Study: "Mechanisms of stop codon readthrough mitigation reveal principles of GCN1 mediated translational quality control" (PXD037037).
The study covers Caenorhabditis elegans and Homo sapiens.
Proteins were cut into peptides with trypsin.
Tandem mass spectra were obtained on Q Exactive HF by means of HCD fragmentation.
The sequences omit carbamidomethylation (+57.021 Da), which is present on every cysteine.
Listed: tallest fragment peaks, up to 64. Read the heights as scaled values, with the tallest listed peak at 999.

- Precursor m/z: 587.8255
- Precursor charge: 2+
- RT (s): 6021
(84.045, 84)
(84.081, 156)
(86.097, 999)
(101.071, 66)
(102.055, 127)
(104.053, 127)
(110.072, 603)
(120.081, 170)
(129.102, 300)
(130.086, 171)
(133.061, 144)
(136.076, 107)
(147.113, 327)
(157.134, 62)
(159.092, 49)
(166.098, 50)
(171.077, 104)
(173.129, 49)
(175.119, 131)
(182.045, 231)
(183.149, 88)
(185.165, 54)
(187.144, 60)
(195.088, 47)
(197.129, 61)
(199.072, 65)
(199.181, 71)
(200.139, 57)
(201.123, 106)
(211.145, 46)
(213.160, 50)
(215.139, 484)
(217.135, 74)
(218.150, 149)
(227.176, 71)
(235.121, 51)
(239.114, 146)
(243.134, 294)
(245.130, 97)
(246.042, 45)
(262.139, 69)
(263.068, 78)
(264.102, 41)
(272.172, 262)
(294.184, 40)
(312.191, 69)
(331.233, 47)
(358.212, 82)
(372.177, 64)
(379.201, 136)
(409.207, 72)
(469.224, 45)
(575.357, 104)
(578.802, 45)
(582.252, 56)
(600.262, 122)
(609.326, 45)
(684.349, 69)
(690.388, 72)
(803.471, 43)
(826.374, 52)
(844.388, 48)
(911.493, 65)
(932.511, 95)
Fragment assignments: {"147.11": "y(1) +K", "379.20": "y(3) +TM", "690.39": "y(6) +TPI", "803.47": "y(7) +L", "932.51": "y(8) +E", "243.13": "b(2) +LE", "372.18": "b(3) +E", "129.10": "y(1)-H2O", "130.09": "y(1)-NH3", "215.14": "a(2)", "294.18": "LTP-H2O internal", "312.19": "LTP internal", "84.05": "imm E-H2O", "84.08": "imm K-NH3", "86.10": "imm L/I", "102.06": "imm E", "104.05": "imm M"}
Call: LEELTPITMK (0.99)
Mods: none
Elemental formula: C52H91N11O17S
Matched intensity: 45%
Backbone bonds with an ion: 5 of 9
Protein match: Phosphotransferase (hxk-3, Q9N4A5)
Protein positions: 416-425
Measured neutral mass: 1173.636 Da